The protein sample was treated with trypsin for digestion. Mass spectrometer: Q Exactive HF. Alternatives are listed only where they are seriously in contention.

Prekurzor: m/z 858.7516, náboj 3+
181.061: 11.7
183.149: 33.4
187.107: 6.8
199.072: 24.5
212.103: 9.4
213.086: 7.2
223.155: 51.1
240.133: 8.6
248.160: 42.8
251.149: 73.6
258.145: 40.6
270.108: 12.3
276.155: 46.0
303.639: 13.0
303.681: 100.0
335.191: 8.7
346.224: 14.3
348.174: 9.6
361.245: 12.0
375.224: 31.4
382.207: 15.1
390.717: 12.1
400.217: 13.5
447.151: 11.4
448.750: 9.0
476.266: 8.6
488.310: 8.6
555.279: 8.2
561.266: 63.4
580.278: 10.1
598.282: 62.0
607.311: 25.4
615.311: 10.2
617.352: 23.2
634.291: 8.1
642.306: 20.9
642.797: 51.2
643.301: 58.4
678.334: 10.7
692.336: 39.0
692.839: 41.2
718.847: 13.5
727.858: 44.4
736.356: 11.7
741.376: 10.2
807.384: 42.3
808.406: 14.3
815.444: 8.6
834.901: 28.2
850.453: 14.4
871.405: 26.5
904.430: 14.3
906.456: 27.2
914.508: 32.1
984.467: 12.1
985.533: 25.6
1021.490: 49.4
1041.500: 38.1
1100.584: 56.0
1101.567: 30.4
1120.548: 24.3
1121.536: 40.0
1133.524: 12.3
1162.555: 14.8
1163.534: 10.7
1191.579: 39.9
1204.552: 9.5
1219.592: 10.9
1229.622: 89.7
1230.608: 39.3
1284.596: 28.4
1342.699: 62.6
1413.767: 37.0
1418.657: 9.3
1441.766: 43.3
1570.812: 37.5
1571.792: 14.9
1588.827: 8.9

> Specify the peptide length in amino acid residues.
Number of residues: 22.

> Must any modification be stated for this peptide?
Negative.

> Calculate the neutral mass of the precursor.
2573.233 Da, which is the difference m/z − 1.00728 multiplied by 3.

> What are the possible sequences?
HLLNERNEDYVAVDVAEMDITK
Assignment confidence: very strong, 99%

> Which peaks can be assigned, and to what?
a2 223.155
y2 248.160
b2 251.149
b3-H2O 346.224
y3 361.245
b6++ 382.207
internal AEMD 447.151
y4 476.266
b9++ 561.266
b5 607.311
b10-NH3++ 634.291
b10++ 642.797
b10++ isotope 643.301
b11++ 692.336
b11++ isotope 692.839
b12-H2O++ 718.847
b12++ 727.858
y6 736.356
y7 807.384
b14++ 834.901
y8 906.456
b17++ 984.467
y9 1021.490
b18-NH3++ 1041.500
y10 1120.548
b9 1121.536
y20++ 1162.555
y11 1191.579
b10 1284.596
Likely interfering peptide: RVLVMESVADELVEK, 2+, precursor 858.97. Ions: y2 276.155, y3 375.224, y5 617.352, b7 815.444, b8 914.508, b12 1342.699, b13 1441.766, b14 1570.812